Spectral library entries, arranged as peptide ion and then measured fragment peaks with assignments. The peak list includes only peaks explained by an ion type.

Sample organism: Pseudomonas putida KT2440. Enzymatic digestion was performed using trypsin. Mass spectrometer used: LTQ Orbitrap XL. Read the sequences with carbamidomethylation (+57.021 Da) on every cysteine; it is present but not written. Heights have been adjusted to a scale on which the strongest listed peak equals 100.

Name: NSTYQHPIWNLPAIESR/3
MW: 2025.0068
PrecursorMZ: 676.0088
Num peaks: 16
159.091 7 Imm-W
169.098 2 int. PA
174.087 8 a2
175.119 6 y1
202.082 6 b2
262.151 10 y2
336.687 27 y6++
504.276 5 y4
575.315 14 y5
672.367 100 y6
785.451 3 y7
899.491 2 y8
912.976 2 y15++
1085.572 2 y9
1241.569 8 b10
1295.716 13 y11
Posterior probability: 0.99